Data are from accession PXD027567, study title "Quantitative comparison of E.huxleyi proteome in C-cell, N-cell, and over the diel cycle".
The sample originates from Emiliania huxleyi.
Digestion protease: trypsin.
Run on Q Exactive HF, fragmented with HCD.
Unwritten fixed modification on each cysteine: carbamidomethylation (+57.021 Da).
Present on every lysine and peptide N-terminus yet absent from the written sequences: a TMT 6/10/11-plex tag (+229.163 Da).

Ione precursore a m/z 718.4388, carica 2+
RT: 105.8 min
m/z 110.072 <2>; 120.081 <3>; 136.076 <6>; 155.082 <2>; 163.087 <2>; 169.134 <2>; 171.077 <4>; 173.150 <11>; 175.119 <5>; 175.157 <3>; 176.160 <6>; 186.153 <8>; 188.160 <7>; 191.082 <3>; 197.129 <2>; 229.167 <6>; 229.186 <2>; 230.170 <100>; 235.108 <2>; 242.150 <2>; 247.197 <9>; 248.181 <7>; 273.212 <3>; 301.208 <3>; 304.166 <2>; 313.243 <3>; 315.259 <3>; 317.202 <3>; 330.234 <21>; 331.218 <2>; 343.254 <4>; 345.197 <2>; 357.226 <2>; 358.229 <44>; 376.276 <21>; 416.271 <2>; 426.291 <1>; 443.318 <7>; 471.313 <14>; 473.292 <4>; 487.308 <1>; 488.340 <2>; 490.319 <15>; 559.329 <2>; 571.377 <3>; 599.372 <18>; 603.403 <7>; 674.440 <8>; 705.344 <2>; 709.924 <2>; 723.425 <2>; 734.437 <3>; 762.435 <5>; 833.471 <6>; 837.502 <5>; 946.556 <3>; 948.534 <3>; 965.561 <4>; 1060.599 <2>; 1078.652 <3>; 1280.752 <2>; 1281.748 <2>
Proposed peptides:
  QIQYALNK (0.99)
Formula: C60[13C]8H112N14[15N]2O17; Theoretical neutral mass: 1434.8600 Da; Bond coverage: 7 of 7; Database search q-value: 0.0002; Order not shown by the fragments: none
Peak labels:
Y immonium 136.076
cleaved tag 230.170
internal-YA 235.108
internal-IQ 242.150
a1+ 330.234
b1+ 358.229
y1+ 376.276
a2+ 443.318
b2+ 471.313
y2-NH3+ 473.292
y2+ 490.319
a3+ 571.377
b3+ 599.372
y3+ 603.403
y4+ 674.440
prec-NH3++ 709.924
a4+ 734.437
b4+ 762.435
b5+ 833.471
y5+ 837.502
b6+ 946.556
y6-NH3+ 948.534
y6+ 965.561
b7+ 1060.599
y7+ 1078.652